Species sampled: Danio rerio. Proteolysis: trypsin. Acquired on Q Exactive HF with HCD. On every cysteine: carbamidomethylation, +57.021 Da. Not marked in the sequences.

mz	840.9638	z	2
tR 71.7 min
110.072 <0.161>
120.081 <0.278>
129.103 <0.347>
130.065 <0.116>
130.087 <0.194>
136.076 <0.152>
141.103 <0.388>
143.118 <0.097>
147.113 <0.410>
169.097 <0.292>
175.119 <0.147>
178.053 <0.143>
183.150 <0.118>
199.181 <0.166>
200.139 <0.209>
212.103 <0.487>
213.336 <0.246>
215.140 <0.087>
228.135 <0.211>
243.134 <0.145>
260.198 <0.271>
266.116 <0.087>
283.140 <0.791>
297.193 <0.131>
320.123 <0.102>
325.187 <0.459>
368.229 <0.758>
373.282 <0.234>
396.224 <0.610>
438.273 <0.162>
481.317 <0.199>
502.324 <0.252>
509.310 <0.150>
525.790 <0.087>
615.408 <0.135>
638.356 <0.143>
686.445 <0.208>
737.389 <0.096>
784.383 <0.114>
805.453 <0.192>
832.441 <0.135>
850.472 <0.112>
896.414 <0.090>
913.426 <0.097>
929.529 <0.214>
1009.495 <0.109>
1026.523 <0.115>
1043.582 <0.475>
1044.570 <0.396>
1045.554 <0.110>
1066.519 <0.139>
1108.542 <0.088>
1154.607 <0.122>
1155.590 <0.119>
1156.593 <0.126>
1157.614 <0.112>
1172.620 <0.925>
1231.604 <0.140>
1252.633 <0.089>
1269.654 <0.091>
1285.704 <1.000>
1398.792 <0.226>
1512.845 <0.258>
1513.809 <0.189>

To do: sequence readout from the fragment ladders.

Given a precursor m/z of 840.9638 and a charge of 2+, the neutral mass equals 1679.913 Da.

y ladder, starting at 19.018 for water plus a proton, read from the C-terminus:
y1 147.113: +128.095 = K
y2 260.198: +113.085 = L/I
y3 373.282: +113.084 = L/I
y4 502.324: +129.042 = E
y5 615.408: +113.084 = L/I
y6 686.445: +71.037 = A
y8 929.529: +243.084 = a gap, perhaps D + Q, or E + N, or G + W
y9 1043.582: +114.053 = N
y10 1172.620: +129.038 = E
y11 1285.704: +113.084 = L/I
y12 1398.792: +113.088 = L/I
y13 1512.845: +114.053 = N
End of the y ladder to MH+: 168.08 = a gap, perhaps A + P

From a start of one proton (1.007), the b ions read from the N-terminal end:
b2 169.097: +168.090 = a gap, perhaps A + P
b3 283.140: +114.043 = N
b4 396.224: +113.084 = L/I
b5 509.310: +113.086 = L/I
b6 638.356: +129.046 = E
b? 1066.519: +428.163 = an unassigned stretch

Putting the steps together: [168.090]NLLEN[243.084]ALELLK. This is not a full sequence. I and L are not distinguished.

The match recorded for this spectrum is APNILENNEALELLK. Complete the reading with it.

168.090 = AP (calculated 168.090)
243.084 = NE (calculated 243.086)
Total: 1679.909 Da calculated, 1679.913 Da from the precursor.

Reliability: 99%
Matched peaks: 129.103: y(1)-H2O | 130.087: y(1)-NH3 | 141.103: a(2) | 147.113: y(1) | 169.097: b(2) | 200.139: int(NI-CO) | 212.103: int(PN) | 215.140: int(LE-CO) | 228.135: int(NI) | 243.134: int(LE) | 260.198: y(2) | 266.116: b(3)-NH3 | 283.140: b(3) | 325.187: int(PNI) | 368.229: a(4) | 373.282: y(3) | 396.224: b(4) | 438.273: int(PNIL) | 481.317: a(5) | 502.324: y(4) | 509.310: b(5) | 615.408: y(5) | 638.356: b(6) | 686.445: y(6) | 805.453: y(14)++ | 832.441: parent-NH3++ | 929.529: y(8) | 1043.582: y(9) | 1066.519: b(10) | 1154.607: y(10)-H2O | 1155.590: y(10)-NH3 | 1156.593: y(10)-NH3 13C | 1172.620: y(10) | 1285.704: y(11) | 1398.792: y(12) | 1512.845: y(13)